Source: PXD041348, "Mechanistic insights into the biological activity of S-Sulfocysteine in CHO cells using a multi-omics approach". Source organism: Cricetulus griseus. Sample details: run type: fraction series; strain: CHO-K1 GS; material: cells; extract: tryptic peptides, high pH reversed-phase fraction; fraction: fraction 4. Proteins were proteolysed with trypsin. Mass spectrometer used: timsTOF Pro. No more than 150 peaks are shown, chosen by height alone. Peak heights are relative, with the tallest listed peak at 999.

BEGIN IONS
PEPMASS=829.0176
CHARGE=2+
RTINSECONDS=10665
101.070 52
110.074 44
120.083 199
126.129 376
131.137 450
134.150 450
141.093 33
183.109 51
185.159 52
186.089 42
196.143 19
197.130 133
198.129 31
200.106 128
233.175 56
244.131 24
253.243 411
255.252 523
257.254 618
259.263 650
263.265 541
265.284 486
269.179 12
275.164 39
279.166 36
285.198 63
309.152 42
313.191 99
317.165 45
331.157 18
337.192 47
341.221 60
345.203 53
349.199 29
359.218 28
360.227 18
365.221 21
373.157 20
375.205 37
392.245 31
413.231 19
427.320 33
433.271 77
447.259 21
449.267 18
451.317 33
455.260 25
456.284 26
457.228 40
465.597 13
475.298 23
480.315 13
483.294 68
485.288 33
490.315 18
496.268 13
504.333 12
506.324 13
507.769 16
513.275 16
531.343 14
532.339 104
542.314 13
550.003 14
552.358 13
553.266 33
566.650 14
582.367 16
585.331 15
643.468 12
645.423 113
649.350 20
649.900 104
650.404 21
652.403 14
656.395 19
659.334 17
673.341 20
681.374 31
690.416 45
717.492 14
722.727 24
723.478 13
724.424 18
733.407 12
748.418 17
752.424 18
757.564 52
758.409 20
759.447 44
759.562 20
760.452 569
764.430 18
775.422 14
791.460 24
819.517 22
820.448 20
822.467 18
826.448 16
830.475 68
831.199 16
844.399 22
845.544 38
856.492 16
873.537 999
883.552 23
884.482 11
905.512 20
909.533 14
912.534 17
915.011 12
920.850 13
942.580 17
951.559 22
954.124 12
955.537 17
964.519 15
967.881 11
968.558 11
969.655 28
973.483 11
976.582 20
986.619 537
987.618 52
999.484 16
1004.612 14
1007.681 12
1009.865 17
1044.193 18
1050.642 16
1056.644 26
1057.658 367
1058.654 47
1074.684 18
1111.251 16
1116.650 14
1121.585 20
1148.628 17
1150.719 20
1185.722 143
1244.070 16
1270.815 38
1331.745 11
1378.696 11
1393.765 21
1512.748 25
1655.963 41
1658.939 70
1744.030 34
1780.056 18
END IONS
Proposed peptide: [+304.2071]-QVLDLLAQLVQL, probability 95%
Modified residues: a TMTpro tag on the N-terminus
Chemical formula: C70[13C]7H134N16[15N]2O21
Monoisotopic mass: 1656.0146 Da
Explained intensity: 39%
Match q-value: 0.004
Cleavage: one end was not made by the enzyme
Interpreted peaks:
mz,ion
433.271,b1+
532.339,b2+
645.423,b3+
760.452,b4+
873.537,b5+
986.619,b6+
1057.658,b7+
1185.722,b8+
341.221,y3-H2O+
845.544,a5+
101.070,Q immonium
126.129,reporter
131.137,reporter
134.150,reporter
987.618,b6+ 13C
1058.654,b7+ 13C